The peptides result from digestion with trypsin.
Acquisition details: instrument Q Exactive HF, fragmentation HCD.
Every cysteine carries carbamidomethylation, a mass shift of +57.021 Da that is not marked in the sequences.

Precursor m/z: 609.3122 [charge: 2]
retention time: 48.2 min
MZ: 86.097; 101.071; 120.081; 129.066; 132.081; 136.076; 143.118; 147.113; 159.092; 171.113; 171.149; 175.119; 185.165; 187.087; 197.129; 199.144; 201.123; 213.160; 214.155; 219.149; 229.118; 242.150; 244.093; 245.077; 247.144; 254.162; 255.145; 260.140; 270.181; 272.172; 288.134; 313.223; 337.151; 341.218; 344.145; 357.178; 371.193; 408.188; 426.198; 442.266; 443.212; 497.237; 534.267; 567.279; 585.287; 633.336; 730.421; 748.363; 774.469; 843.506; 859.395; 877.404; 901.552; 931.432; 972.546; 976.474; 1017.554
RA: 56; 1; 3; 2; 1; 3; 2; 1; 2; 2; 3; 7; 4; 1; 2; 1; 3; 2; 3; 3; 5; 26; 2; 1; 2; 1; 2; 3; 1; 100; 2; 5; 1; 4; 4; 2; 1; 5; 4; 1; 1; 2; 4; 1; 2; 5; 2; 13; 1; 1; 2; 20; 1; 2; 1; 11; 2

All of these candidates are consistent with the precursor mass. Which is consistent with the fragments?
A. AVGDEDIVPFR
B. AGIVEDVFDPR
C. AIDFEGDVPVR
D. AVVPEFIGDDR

(B)
Looking at matched b and y ions, we get 2 for A, 11 for B, 1 for C and 4 for D.

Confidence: firm, 99%
Ions assigned: 272.172 y2; 86.097 L/I immonium; 242.150 b3; 877.404 y7; 748.363 y6; 976.474 y8; 175.119 y1; 313.223 a4; 633.336 y5; 229.118 int. VE; 344.145 int. VED; 341.218 b4; 185.165 int. IV-CO; 534.267 y4; 120.081 F immonium; 201.123 int. VE-CO; 214.155 a3; 219.149 int. VF-CO; 171.113 int. GI; 255.145 y2-NH3; 129.066 b2; 213.160 int. IV; 585.287 b6; 143.118 int. GI-CO; 247.144 int. VF; 859.395 y7-H2O; 101.071 a2; 270.181 int. GIV; 254.162 y2-H2O; 567.279 b6-H2O; 245.077 int. ED; 443.212 int. VEDV